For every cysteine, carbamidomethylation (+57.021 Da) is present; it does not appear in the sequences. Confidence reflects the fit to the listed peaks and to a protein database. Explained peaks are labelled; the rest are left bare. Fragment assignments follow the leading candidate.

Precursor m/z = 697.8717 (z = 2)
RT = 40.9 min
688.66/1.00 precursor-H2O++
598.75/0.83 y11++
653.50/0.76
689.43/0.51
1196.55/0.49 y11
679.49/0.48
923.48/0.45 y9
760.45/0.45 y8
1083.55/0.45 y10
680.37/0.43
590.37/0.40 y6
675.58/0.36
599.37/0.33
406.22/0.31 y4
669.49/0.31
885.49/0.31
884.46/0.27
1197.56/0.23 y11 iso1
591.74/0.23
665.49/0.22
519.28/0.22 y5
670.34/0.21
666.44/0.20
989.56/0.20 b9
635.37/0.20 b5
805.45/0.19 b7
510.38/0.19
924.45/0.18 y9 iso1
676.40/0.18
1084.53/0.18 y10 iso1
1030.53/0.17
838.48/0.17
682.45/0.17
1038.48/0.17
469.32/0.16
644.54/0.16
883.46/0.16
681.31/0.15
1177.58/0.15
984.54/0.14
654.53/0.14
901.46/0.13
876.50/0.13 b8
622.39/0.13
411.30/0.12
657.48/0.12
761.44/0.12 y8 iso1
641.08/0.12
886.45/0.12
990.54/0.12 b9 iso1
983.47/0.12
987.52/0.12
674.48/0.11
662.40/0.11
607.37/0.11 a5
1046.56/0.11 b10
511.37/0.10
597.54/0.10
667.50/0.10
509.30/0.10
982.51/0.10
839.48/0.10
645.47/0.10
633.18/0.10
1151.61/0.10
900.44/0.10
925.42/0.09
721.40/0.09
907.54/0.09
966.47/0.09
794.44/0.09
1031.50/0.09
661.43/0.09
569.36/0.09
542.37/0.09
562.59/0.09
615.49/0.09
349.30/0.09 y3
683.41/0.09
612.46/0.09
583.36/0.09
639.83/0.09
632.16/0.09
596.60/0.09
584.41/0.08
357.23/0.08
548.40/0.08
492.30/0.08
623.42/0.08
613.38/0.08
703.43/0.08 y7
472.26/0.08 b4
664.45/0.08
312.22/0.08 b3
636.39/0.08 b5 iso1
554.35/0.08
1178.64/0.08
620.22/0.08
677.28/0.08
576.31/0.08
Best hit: VVLCYGIALGSDK [0.99]
Precursor error: +0.9 ppm | Intensity explained: 37% | Cleavages seen: 9 of 12 | Measured neutral mass: 1393.729 Da | Residues the ladder does not order: S11-K13

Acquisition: Experimental condition: run type: standard; material: synthetic tryptic peptide pool. Fragment spectra were generated by CID and measured on Orbitrap Fusion ETD. Fragment masses are of low resolution, good to about 0.5 m/z. Origin: chemical peptide synthesis.